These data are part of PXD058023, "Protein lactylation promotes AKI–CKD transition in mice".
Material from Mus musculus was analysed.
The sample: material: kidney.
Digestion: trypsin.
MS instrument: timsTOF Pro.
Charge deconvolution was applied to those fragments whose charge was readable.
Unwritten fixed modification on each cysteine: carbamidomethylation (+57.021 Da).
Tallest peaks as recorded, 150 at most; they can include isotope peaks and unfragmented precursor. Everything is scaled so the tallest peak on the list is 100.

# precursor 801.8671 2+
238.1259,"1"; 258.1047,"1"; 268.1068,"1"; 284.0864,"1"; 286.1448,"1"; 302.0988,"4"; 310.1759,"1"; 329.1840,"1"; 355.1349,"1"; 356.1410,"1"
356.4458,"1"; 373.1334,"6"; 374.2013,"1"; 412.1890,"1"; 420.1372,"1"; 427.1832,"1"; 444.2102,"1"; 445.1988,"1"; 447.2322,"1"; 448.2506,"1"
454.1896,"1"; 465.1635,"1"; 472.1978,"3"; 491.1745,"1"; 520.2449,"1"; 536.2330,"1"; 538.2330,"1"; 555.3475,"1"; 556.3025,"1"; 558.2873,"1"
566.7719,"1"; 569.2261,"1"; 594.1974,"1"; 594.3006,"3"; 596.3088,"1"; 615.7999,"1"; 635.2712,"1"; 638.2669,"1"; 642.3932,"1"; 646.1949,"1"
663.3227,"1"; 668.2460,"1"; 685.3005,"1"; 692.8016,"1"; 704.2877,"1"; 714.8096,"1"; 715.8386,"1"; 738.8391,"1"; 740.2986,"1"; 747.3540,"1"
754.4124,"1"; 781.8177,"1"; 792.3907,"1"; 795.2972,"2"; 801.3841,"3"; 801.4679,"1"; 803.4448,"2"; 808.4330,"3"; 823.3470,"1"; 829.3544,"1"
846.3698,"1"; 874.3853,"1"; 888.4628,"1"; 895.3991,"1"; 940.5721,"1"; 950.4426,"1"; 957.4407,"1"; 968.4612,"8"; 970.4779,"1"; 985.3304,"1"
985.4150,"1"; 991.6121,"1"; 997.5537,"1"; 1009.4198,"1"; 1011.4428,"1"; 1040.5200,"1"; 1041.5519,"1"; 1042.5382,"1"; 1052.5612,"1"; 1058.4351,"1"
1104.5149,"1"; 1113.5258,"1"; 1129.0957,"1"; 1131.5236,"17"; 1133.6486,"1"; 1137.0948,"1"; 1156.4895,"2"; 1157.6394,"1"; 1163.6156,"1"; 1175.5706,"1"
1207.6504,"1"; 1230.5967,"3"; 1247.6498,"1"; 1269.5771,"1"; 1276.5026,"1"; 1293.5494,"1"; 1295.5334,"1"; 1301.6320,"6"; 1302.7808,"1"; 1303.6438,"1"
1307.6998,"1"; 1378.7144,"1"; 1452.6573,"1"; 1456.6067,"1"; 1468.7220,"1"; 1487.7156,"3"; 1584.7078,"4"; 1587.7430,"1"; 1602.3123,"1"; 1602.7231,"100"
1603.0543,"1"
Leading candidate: DGEAVYCK(+86.04)FHYK [0.90]
Modifications: hydroxyisobutyrylation on K8
Elemental formula: C73H103N17O22S
Theoretical neutral mass: 1601.7184 Da
Precursor error: +0.8 ppm
Share of listed intensity explained: 77%
Cleavages seen: 10 of 11
Order not shown by the fragments: D1-G2
Fragment matches:
* 1602.7231 = precursor
* 1131.5236 = y7
* 968.4612 = y6
* 373.1334 = b4
* 1301.6320 = y9
* 302.0988 = b3
* 1230.5967 = y8
* 808.4330 = y5
* 472.1978 = b5
* 594.3006 = y4
* 1156.4895 = b9
* 795.2972 = b7
* 310.1759 = y2
* 444.2102 = a5
* 615.7999 = y8^2
* 1456.6067 = b11
* 635.2712 = b6
* 1293.5494 = b10
* 715.8386 = y10^2
* 685.3005 = int. YCK(+86.04)F
* 284.0864 = b3-18
* 638.2669 = b10-18^2
* 454.1896 = b5-18
* 447.2322 = y3
* 1009.4198 = b8
* 538.2330 = int. YCK(+86.04)